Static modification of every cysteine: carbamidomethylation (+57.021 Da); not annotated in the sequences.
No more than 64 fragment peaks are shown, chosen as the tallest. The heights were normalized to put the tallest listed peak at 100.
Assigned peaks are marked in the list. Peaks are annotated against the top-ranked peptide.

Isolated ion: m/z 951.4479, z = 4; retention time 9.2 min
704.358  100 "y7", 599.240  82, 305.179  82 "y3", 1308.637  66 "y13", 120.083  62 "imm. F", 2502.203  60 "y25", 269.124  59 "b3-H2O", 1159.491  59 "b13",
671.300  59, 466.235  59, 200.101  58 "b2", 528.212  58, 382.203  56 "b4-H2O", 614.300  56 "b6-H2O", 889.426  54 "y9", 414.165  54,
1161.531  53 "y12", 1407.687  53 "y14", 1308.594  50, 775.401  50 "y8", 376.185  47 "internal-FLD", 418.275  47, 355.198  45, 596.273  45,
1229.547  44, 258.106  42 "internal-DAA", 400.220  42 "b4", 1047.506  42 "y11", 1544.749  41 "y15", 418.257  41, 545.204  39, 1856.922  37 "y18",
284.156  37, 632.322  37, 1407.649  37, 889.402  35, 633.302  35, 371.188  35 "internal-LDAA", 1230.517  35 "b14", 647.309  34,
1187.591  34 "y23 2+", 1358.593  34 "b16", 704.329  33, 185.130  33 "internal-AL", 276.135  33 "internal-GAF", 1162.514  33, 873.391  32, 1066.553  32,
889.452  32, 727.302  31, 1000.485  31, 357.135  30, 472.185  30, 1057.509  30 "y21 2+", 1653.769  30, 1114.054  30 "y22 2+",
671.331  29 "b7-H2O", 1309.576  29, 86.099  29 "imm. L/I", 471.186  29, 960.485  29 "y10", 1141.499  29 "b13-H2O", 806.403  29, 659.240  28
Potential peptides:
  QASITMGPSGN[Deamidated]GGAAGAFLDAALAQHVFNSANAGNDLSAK, probability 0.75
  QASITMGPSGNGGAAGAFLDAALAQHVFNSANAGNDLSAK at M+1, probability 0.05
The 1 Da shift has two readings: isotope or deamidation.
Neutral mass: 3801.762 Da

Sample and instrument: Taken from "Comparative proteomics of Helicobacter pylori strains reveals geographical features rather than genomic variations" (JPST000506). Recorded for this sample: organism: Helicobacter pylori. Proteins were digested with trypsin.